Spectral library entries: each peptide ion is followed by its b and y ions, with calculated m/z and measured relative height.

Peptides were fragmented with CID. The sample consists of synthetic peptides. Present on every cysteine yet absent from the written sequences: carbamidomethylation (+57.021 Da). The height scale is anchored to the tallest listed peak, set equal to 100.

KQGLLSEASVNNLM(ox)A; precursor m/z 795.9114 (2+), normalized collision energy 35
237.0903 , 6 [y2]
257.1608 , 1 [b2]
314.1823 , 2 [b3]
350.1744 , 5 [y3]
378.7162 , 1 [b7^2+]
414.2347 , 2 [b8^2+]
427.2664 , 4 [b4]
457.7507 , 1 [b9^2+]
464.2173 , 4 [y4]
507.2849 , 2 [b10^2+]
540.3504 , 19 [b5]
564.3064 , 2 [b11^2+]
578.2603 , 17 [y5]
621.3279 , 8 [b12^2+]
627.3824 , 9 [b6]
677.3287 , 19 [y6]
677.8699 , 19 [b13^2+]
751.3876 , 100 [b14^2+]
756.4250 , 12 [b7]
764.3607 , 36 [y7]
827.4622 , 24 [b8]
835.3978 , 9 [y8]
914.4942 , 9 [b9]
964.4404 , 3 [y9]
1013.5626 , 38 [b10]
1051.4724 , 11 [y10]
1127.6055 , 12 [b11]
1164.5565 , 4 [y11]
1241.6484 , 10 [b12]
1277.6406 , 2 [y12]
1334.6620 , 4 [y13]
1354.7325 , 28 [b13]
1462.7206 , 1 [y14]

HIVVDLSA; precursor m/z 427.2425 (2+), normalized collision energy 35
177.0870 , 12 [y2]
225.1472 , 1 [b4^2+]
251.1503 , 1 [b2]
282.6606 , 1 [b5^2+]
290.1711 , 1 [y3]
339.2027 , 6 [b6^2+]
350.2187 , 1 [b3]
382.7187 , 100 [b7^2+]
405.1980 , 1 [y4]
449.2871 , 2 [b4]
504.2664 , 1 [y5]
564.3140 , 5 [b5]
603.3348 , 1 [y6]
677.3981 , 42 [b6]
716.4189 , 1 [y7]
764.4301 , 9 [b7]

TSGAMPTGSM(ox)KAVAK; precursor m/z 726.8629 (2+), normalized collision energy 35
218.1499 , 2 [y2]
246.1084 , 2 [b3]
317.1456 , 9 [b4]
317.2183 , 9 [y3]
375.7126 , 1 [y7^2+]
388.2554 , 2 [y4]
404.2233 , 1 [y8^2+]
448.1860 , 12 [b5]
454.7471 , 1 [y9^2+]
503.2735 , 17 [y10^2+]
516.3504 , 1 [y5]
533.2388 , 1 [b11^2+]
545.2388 , 1 [b6]
568.7574 , 17 [b12^2+]
568.7938 , 17 [y11^2+]
604.3123 , 4 [y12^2+]
618.2916 , 3 [b13^2+]
632.8231 , 16 [y13^2+]
646.2865 , 2 [b7]
653.8101 , 3 [b14^2+]
663.3858 , 3 [y6]
676.3391 , 6 [y14^2+]
703.3079 , 2 [b8]
750.4178 , 2 [y7]
790.3400 , 1 [b9]
807.4393 , 6 [y8]
908.4870 , 4 [y9]
937.3754 , 1 [b10]
1005.5397 , 100 [y10]
1065.4703 , 2 [b11]
1136.5074 , 9 [b12]
1136.5802 , 9 [y11]
1207.6173 , 1 [y12]
1235.5759 , 10 [b13]
1264.6388 , 1 [y13]
1306.6130 , 4 [b14]
1351.6708 , 1 [y14]

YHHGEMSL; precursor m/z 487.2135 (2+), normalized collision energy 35
219.1339 , 27 [y2]
248.1086 , 1 [b4^2+]
301.1295 , 9 [b2]
312.6299 , 1 [b5^2+]
337.1523 , 1 [y6^2+]
350.1744 , 7 [y3]
378.1501 , 12 [b6^2+]
405.6818 , 2 [y7^2+]
421.6661 , 100 [b7^2+]
438.1884 , 5 [b3]
495.2099 , 1 [b4]
536.2385 , 1 [y5]
624.2525 , 16 [b5]
673.2974 , 8 [y6]
755.2930 , 37 [b6]
810.3563 , 1 [y7]
842.3250 , 9 [b7]

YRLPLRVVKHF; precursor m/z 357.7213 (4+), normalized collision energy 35
152.0762 , 1 [y2^2+]
160.5895 , 2 [b2^2+]
166.0863 , 15 [y1]
210.4638 , 1 [y5^3+]
216.1237 , 1 [y3^2+]
217.1315 , 2 [b3^2+]
262.4975 , 1 [y6^3+]
265.6579 , 3 [y4^2+]
267.1694 , 2 [b6^3+]
300.1922 , 3 [y7^3+]
303.1452 , 45 [y2]
315.1921 , 1 [y5^2+]
320.1717 , 52 [b2]
322.2000 , 6 [b5^2+]
332.5432 , 48 [y8^3+]
333.2150 , 3 [b8^3+]
370.2378 , 3 [y9^3+]
393.2427 , 12 [y6^2+]
400.2505 , 3 [b6^2+]
421.5997 , 15 [b10^3+]
422.2715 , 24 [y10^3+]
431.2401 , 4 [y3]
433.2558 , 28 [b3]
449.7847 , 63 [y7^2+]
498.3111 , 100 [y8^2+]
499.3189 , 46 [b8^2+]
530.3085 , 1 [y4]
554.8531 , 6 [y9^2+]
563.3664 , 15 [b9^2+]
629.3770 , 1 [y5]
632.9037 , 1 [y10^2+]
643.3926 , 1 [b5]

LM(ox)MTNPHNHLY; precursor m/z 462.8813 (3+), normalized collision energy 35
182.0812 , 29 [y1]
261.1267 , 20 [b2]
295.1652 , 13 [y2]
342.1666 , 3 [y5^2+]
390.6930 , 17 [y6^2+]
392.1672 , 12 [b3]
421.1884 , 2 [b7^2+]
432.2242 , 2 [y3]
447.7145 , 16 [y7^2+]
478.2099 , 1 [b8^2+]
493.2149 , 2 [b4]
498.2383 , 20 [y8^2+]
546.7393 , 57 [b9^2+]
563.7585 , 100 [y9^2+]
603.2814 , 70 [b10^2+]
607.2578 , 4 [b5]
637.2762 , 58 [y10^2+]
683.3260 , 2 [y5]
704.3106 , 1 [b6]
780.3787 , 8 [y6]
841.3695 , 1 [b7]
894.4217 , 1 [y7]
995.4694 , 1 [y8]
1092.4713 , 1 [b9]
1126.5099 , 1 [y9]

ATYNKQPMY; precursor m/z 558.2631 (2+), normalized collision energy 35
173.0921 , 3 [b2]
182.0812 , 15 [y1]
313.1216 , 5 [y2]
333.6676 , 1 [y5^2+]
336.1554 , 1 [b3]
353.6796 , 1 [b6^2+]
402.2060 , 37 [b7^2+]
410.1744 , 100 [y3]
450.1983 , 17 [b4]
467.7262 , 74 [b8^2+]
472.2207 , 76 [y7^2+]
522.7446 , 6 [y8^2+]
538.2330 , 9 [y4]
578.2933 , 13 [b5]
666.3279 , 15 [y5]
706.3519 , 100 [b6]
780.3709 , 24 [y6]
803.4046 , 5 [b7]
934.4451 , 50 [b8]
943.4342 , 22 [y7]
1044.4819 , 1 [y8]

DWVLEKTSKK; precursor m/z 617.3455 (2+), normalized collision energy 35
275.2078 , 4 [y2]
296.1949 , 1 [y5^2+]
302.1135 , 33 [b2]
360.7162 , 1 [y6^2+]
362.2398 , 3 [y3]
386.2054 , 1 [b6^2+]
401.1819 , 17 [b3]
417.2582 , 3 [y7^2+]
463.2875 , 10 [y4]
466.7924 , 17 [y8^2+]
480.2453 , 1 [b8^2+]
514.2660 , 6 [b4]
544.2928 , 7 [b9^2+]
559.8320 , 100 [y9^2+]
591.3824 , 20 [y5]
643.3086 , 6 [b5]
720.4250 , 25 [y6]
771.4036 , 2 [b6]
833.5091 , 53 [y7]
872.4512 , 6 [b7]
932.5775 , 22 [y8]
959.4833 , 4 [b8]
1087.5782 , 21 [b9]
1118.6569 , 1 [y9]

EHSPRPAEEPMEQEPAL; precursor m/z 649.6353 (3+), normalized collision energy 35
203.1390 , 3 [y2]
267.1088 , 1 [b2]
300.1918 , 100 [y3]
354.1408 , 1 [b3]
388.1959 , 1 [b7^2+]
429.2344 , 10 [y4]
452.7172 , 4 [b8^2+]
517.2385 , 11 [b9^2+]
557.2930 , 9 [y5]
565.7649 , 1 [b10^2+]
631.2852 , 14 [b11^2+]
686.3356 , 6 [y6]
704.3475 , 1 [b6]
775.3846 , 1 [b7]
797.3825 , 1 [y14^2+]
817.3760 , 2 [y7]
840.8985 , 1 [y15^2+]
872.8834 , 6 [b15^2+]
904.4272 , 1 [b8]
909.4280 , 46 [y16^2+]
914.4288 , 5 [y8]
1033.4697 , 1 [b9]
1043.4714 , 1 [y9]
1172.5140 , 1 [y10]
1261.5630 , 1 [b11]
1340.6039 , 1 [y12]
1390.6056 , 1 [b12]
1518.6642 , 1 [b13]

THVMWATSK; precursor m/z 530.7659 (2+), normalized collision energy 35
234.1448 , 2 [y2]
235.1150 , 1 [b4^2+]
239.1139 , 43 [b2]
296.6581 , 1 [y5^2+]
328.1547 , 1 [b5^2+]
335.1925 , 4 [y3]
338.1823 , 25 [b3]
362.1783 , 1 [y6^2+]
406.2296 , 3 [y4]
414.1971 , 1 [b7^2+]
457.7131 , 1 [b8^2+]
469.2228 , 5 [b4]
480.2420 , 19 [y8^2+]
592.3090 , 11 [y5]
655.3021 , 2 [b5]
723.3494 , 45 [y6]
726.3392 , 4 [b6]
822.4178 , 100 [y7]
827.3868 , 2 [b7]
914.4189 , 3 [b8]
959.4767 , 1 [y8]

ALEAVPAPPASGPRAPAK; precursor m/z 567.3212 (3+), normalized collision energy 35
185.1284 , 1 [b2]
218.1499 , 1 [y2]
271.6741 , 1 [y5^2+]
314.1711 , 1 [b3]
315.2027 , 1 [y3]
320.2005 , 1 [y6^2+]
385.2082 , 6 [b4]
386.2398 , 1 [y4]
392.2272 , 1 [y8^2+]
476.2722 , 1 [y10^2+]
484.2766 , 59 [b5]
524.7985 , 2 [y11^2+]
542.3409 , 1 [y5]
581.3293 , 1 [b6]
608.8435 , 100 [y13^2+]
639.3937 , 1 [y6]
652.3665 , 1 [b7]
658.3777 , 3 [y14^2+]
693.8962 , 4 [y15^2+]
741.9068 , 1 [b16^2+]
749.4192 , 1 [b8]
758.4175 , 5 [y16^2+]
777.4254 , 1 [b17^2+]
814.9596 , 1 [y17^2+]
1004.5411 , 1 [b11]